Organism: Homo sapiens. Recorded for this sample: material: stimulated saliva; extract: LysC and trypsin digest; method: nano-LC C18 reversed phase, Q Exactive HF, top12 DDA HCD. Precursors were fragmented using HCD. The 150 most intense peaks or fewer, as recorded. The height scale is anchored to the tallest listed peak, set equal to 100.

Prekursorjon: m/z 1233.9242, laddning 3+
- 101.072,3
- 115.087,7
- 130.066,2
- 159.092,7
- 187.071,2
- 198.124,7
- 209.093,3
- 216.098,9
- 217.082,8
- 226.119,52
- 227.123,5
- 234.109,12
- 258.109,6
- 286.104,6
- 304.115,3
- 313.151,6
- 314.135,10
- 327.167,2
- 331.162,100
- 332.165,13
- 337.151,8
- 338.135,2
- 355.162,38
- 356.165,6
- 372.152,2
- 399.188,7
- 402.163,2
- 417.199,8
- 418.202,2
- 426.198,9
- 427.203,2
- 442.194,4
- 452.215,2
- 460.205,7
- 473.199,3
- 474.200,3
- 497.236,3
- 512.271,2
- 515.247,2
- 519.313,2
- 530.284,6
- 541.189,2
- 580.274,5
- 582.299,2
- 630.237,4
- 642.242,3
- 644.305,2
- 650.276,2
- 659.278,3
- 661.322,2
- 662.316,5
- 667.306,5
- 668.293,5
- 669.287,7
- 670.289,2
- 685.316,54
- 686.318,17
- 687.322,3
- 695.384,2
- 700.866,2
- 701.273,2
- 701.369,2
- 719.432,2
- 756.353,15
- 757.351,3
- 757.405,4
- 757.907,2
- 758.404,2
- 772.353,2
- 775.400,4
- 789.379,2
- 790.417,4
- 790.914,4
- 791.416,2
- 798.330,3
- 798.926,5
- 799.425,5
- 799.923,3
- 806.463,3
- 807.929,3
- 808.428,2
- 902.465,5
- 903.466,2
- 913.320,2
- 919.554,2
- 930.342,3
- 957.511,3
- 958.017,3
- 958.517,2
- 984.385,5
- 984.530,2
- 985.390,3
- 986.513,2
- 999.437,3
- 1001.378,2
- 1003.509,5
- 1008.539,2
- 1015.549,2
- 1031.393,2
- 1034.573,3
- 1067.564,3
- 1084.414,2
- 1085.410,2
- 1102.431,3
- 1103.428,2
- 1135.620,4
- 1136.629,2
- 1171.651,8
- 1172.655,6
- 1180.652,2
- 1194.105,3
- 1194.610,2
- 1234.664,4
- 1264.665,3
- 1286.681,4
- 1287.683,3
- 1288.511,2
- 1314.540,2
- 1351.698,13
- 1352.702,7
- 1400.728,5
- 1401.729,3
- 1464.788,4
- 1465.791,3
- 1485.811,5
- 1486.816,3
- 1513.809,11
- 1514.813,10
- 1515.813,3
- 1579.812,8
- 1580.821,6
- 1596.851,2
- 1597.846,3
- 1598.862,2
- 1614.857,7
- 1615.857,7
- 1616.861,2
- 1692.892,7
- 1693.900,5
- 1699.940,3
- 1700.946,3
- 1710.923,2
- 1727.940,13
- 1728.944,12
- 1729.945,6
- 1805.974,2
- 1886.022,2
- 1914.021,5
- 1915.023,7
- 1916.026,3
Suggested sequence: DSTLIMQLLRDNLTLWTADNAGEEGGEAPQEPQS
Confidence in the match: 0.99
Also possible: -
Calculated monoisotopic mass: 3698.7370 Da
Matched intensity: 77%
From protein: 14-3-3 protein sigma (SFN, P31947)
Taxon: Homo sapiens
Measured neutral mass: 3698.751 Da
Residues whose order the peaks leave open: D1-T3, T17-A21, G22-E24, G25-E27, P29-Q30, Q33-S34
Peak annotations:
y3 331.16
y6 685.32
PQ internal 226.12
PQE internal 355.16
y6 isotope 686.32
y7 756.35
b15 1727.94
y3 isotope 332.17
y2 234.11
b15 isotope 1728.94
b13 1513.81
b13 isotope 1514.81
y3-NH3 314.14
EAPQ internal 426.20
y2-H2O 216.10
b4 417.20
b10 1171.65
y2-NH3 217.08
PQE-H2O internal 337.15
b4-H2O 399.19
b14 1614.86
PQ-CO internal 198.12
y4 460.21
imm W 159.09
b16 isotope 1915.02
b14 isotope 1615.86
b15 2nd isotope 1729.95
b5 530.28
y3-H2O 313.15
PQE internal isotope 356.17
QE internal 258.11
b10 isotope 1172.66
b3-H2O 286.10
PQ internal isotope 227.12
b12 1400.73
b16 1914.02
PQEPQ internal 580.27
y6-NH3 668.29
b14-H2O++ isotope 799.43
b8 902.47
b14-H2O++ 798.93
y6-H2O 667.31
a13 1485.81
b11 1286.68
b13++ 757.41
y4-H2O 442.19
b16++ 957.51
a13 isotope 1486.82
b13 2nd isotope 1515.81
b12 isotope 1401.73
b14++ 807.93
y7 isotope 757.35
imm Q 101.07
a15 isotope 1700.95
b11 isotope 1287.68
b16++ isotope 958.02
b14-H2O isotope 1597.85
a15 1699.94
y6 2nd isotope 687.32
WTAD internal 474.20
b14-H2O++ 2nd isotope 799.92
b3 304.12
b16 2nd isotope 1916.03
y10 999.44
b14-H2O 1596.85
b14 2nd isotope 1616.86
b8 isotope 903.47
b13++ isotope 757.91
b12++ 700.87
PQEP internal 452.22
b9 1015.55
b14++ isotope 808.43
TADN internal 402.16
b12++ isotope 701.37
b6 661.32
b7-NH3 772.35
b5-H2O 512.27
b16++ 2nd isotope 958.52
EAPQ internal isotope 427.20
ADNA internal 372.15
b7 789.38
a16 1886.02
b13++ 2nd isotope 758.40
AD internal 187.07
b14-H2O 2nd isotope 1598.86
y13 1314.54
b4 isotope 418.20